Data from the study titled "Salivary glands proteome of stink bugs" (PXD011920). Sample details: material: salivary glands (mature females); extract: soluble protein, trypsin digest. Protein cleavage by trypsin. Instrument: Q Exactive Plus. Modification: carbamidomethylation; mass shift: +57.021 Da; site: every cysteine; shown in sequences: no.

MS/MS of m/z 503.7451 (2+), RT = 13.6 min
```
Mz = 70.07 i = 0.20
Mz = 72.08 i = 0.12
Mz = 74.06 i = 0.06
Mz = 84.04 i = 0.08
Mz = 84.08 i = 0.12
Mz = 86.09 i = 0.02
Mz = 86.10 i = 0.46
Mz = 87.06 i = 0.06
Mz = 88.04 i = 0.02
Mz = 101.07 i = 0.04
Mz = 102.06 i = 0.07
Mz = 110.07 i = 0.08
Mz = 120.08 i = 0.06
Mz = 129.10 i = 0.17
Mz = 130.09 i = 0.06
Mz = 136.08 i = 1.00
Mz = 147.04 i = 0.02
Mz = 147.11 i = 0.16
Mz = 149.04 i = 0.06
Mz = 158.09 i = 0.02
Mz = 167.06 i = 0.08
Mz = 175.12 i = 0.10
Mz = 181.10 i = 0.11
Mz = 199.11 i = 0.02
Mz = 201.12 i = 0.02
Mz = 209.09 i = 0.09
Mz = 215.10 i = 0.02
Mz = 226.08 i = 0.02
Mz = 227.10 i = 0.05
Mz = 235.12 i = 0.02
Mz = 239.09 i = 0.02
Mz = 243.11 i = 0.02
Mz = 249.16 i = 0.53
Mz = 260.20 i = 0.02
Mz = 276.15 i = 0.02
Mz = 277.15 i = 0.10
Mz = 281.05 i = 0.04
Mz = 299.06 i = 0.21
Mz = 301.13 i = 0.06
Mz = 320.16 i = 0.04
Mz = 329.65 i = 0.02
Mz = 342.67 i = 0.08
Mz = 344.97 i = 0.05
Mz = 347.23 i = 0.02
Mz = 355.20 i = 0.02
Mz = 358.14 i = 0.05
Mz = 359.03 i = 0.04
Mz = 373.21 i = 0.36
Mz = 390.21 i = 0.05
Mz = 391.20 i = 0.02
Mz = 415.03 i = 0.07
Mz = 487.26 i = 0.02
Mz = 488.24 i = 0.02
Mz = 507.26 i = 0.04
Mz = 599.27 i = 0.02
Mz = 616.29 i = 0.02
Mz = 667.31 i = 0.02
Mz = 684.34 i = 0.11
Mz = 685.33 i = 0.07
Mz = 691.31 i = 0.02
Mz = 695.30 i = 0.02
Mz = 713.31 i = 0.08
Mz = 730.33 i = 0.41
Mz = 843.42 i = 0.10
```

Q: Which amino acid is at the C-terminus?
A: Lysine, symbol K.

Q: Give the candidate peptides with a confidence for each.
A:
1. YLNQDPEK	almost certain, 99%

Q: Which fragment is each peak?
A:
imm P 70.07
imm E-18 84.04
imm K-17 84.08
imm L/I 86.10
imm N 87.06
imm D 88.04
imm Q 101.07
imm E 102.06
y1-18 129.10
y1-17 130.09
imm Y 136.08
y1 147.11
int(PE-28) 199.11
int(PE-18) 209.09
int(PE) 227.10
int(NQ) 243.11
a2 249.16
y2 276.15
b2 277.15
y3-18 355.20
int(NQD) 358.14
y3 373.21
b3 391.20
y4 488.24
y5-17 599.27
y5 616.29
y6-17 713.31
y6 730.33
y7 843.42